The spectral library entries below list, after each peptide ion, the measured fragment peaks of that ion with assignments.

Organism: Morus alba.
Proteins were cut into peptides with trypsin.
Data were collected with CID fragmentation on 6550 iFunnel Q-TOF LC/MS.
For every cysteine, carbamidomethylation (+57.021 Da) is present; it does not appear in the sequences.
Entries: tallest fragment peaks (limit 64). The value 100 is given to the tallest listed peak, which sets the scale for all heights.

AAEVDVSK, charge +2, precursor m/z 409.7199
    782.36 : 5
    748.40 : 9
    731.36 : 6
    720.37 : 3
    677.34 : 12
    676.35 : 87 = y(6)
    658.33 : 9 = y(6)-H2O
    633.30 : 6
    606.25 : 7
    577.28 : 9
    565.24 : 4
    548.32 : 6
    547.30 : 28 = y(5)
    534.90 : 4
    504.28 : 7
    488.26 : 7
    487.24 : 7
    460.25 : 5
    448.25 : 15
    447.39 : 3
    429.23 : 13
    416.29 : 5
    403.55 : 6
    401.17 : 6
    400.70 : 15
    387.14 : 4
    379.67 : 4
    374.69 : 17
    374.20 : 5 = y(7)++
    359.89 : 3
    359.84 : 8
    348.65 : 4
    338.68 : 15 = y(6)++
    333.21 : 10 = y(3)
    331.22 : 7
    320.39 : 5
    287.02 : 5
    277.15 : 7
    277.10 : 5
    272.13 : 6 = b(3)
    269.12 : 7
    244.13 : 5 = a(3)
    242.19 : 6
    234.14 : 14 = y(2)
    233.16 : 10
    233.12 : 5
    228.18 : 7
    218.15 : 12
    215.14 : 9
    215.10 : 3 = int. VD
    187.11 : 7 = int. VS
    173.13 : 10
    173.09 : 5
    159.07 : 7
    147.11 : 16 = y(1)
    143.08 : 100 = b(2)
    129.10 : 10
    129.07 : 6
    115.09 : 43 = a(2)
    102.05 : 4
    93.07 : 14
    86.09 : 14
    84.08 : 14 = imm(K-NH3)
    72.08 : 22 = imm(V)
Chance of being right: 0.90

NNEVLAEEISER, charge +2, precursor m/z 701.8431
    1162.56 : 27
    1045.55 : 40 = y(9)
    999.54 : 11
    946.48 : 63 = y(8)
    918.49 : 10
    900.42 : 11
    833.40 : 37 = y(7)
    815.98 : 10
    788.32 : 15
    762.36 : 18 = y(6)
    736.31 : 10
    734.36 : 15
    706.33 : 19
    693.33 : 20 = parent-NH3++
    684.54 : 13
    678.50 : 17
    670.81 : 11
    669.34 : 13
    664.31 : 11
    642.31 : 11
    633.31 : 37 = y(5)
    623.32 : 12 = b(6)-H2O
    608.28 : 24
    603.72 : 18
    593.26 : 15
    581.25 : 12
    563.08 : 13
    547.73 : 13
    533.72 : 13
    511.24 : 16
    504.28 : 19 = y(4)
    488.22 : 11
    482.24 : 15
    457.20 : 100 = b(4)
    440.17 : 20 = b(4)-NH3
    429.19 : 11
    427.16 : 10
    423.14 : 12
    414.24 : 11
    412.18 : 18
    394.17 : 13
    391.19 : 20 = y(3)
    358.14 : 81 = b(3)
    357.08 : 10
    356.10 : 27
    344.20 : 14
    340.13 : 24
    338.14 : 10
    282.14 : 17
    244.09 : 13
    242.15 : 20
    240.13 : 20
    229.09 : 98 = b(2)
    212.07 : 26 = b(2)-NH3
    201.10 : 29 = a(2)
    185.13 : 13 = int. LA
    184.07 : 19
    175.12 : 18 = y(1)
    156.11 : 13
    120.08 : 17
    102.05 : 20
    87.05 : 51 = a(1)
    86.10 : 13 = imm(L/I)
    73.04 : 17
Chance of being right: 0.99